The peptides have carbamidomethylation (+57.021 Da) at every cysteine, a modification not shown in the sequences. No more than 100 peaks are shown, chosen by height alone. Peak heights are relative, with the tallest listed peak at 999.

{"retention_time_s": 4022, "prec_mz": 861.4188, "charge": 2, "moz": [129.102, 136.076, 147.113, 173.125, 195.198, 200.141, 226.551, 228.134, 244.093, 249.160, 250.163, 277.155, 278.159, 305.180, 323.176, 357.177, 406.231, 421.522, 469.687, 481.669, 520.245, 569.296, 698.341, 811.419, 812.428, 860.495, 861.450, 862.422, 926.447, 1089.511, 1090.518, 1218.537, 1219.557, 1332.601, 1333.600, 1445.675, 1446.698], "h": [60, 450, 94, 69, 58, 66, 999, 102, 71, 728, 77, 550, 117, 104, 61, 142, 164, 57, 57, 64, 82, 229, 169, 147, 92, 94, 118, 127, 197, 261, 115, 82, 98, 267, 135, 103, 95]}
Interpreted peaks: 147.113 y_1 +K, 305.180 y_3 +GT, 406.231 y_4 +T, 569.296 y_5 +Y, 698.341 y_6 +E, 811.419 y_7 +I, 926.447 y_8 +N(deam), 1089.511 y_9 +Y, 1218.537 y_10 +E, 1332.601 y_11 +N, 1445.675 y_12 +I, 277.155 b_2 +LY, 129.102 y_1-H2O, 249.160 a_2, 200.141 internal-IN-CO, 228.134 internal-IN, 244.093 internal-NE, 357.177 internal-INE, 136.076 immonium Y, 250.163 a_2 isotope, 278.159 b_2 isotope, 812.428 y_7 isotope, 1090.518 y_9 isotope, 1333.600 y_11 isotope
Top hit: LYINEYN(deam)IEYTGTK
Assignment confidence: 99%
Modifications: deamidation on N7
Chemical formula: C79H116N16O27
Monoisotopic mass: 1720.8196 Da
Precursor error: +2.0 ppm
From protein: Beta-xylanase (DAEQUDRAFT_728114, A0A165PK06)

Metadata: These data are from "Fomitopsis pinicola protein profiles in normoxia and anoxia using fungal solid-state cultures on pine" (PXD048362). The sample was sourced from Fomitopsis pinicola. The peptides result from digestion with trypsin. The data come from Orbitrap Exploris 480.